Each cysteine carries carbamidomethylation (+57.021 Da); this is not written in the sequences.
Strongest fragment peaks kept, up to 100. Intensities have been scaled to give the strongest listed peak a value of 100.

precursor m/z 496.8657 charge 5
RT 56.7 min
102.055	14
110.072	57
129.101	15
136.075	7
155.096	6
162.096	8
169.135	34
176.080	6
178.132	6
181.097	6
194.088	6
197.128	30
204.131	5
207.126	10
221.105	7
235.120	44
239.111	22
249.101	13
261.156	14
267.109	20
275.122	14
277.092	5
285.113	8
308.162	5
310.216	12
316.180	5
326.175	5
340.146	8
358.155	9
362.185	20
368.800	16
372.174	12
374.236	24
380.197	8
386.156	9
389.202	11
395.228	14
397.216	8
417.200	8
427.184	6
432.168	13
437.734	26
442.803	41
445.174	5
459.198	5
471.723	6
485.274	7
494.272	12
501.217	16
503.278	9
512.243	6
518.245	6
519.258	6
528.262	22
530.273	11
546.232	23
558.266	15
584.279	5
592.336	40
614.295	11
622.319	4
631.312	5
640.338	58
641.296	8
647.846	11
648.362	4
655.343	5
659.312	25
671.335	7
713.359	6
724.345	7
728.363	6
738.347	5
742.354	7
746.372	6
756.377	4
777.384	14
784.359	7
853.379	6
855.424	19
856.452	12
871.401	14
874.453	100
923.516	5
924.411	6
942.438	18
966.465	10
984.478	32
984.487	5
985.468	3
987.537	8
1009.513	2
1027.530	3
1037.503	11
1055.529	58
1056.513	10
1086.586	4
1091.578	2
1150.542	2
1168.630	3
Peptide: LSGYHTPVEAIEPVIPHHELGGK
Confidence: 99%
Mods: none
Molecular formula: C113H174N30O33
Share of listed intensity explained: 62%
Bond coverage: 16 of 22
Ion assignments: 102.06 -> imm(E), 110.07 -> imm(H), 129.10 -> y1-H2O, 136.08 -> imm(Y), 169.14 -> internal PV-CO, 197.13 -> internal PV, 204.13 -> y2, 235.12 -> internal PH, 261.16 -> y3, 267.11 -> internal HE, 374.24 -> y4, 380.20 -> y7-H2O(2+), 389.20 -> y7(2+), 395.23 -> y11(3+), 437.73 -> y8(2+), 459.20 -> internal GYHT, 485.27 -> y5-H2O, 494.27 -> y9(2+), 501.22 -> internal PHHE, 503.28 -> y5, 519.26 -> b10-H2O(2+), 528.26 -> b10(2+), 530.27 -> a5, 558.27 -> b5, 592.34 -> y11(2+), 622.32 -> y6-H2O, 640.34 -> y6, 641.30 -> b6-H2O, 647.85 -> y12-H2O(2+), 659.31 -> b6, 738.35 -> b7-H2O, 756.38 -> b7, 855.42 -> b8, 856.45 -> y8-H2O, 874.45 -> y8, 966.47 -> b9-H2O, 984.48 -> b9, 987.54 -> y9, 1037.50 -> b10-H2O, 1055.53 -> b10, 1086.59 -> y10

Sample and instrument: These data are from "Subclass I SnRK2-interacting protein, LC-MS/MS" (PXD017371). Organism(s): Arabidopsis thaliana. Co-IP with anti-GFP MicroBeads, in-gel Trypsin/Lys-C digestion, GL-Tip SDB/GC desalting; nanoLC (C18 monolithic column) with TripleTOF 5600, top 20 data-dependent MS/MS. Sample details: material: seedlings, GFP immunoprecipitate; extract: anti-GFP co-immunoprecipitation. Enzyme: trypsin. MS used: TripleTOF 5600.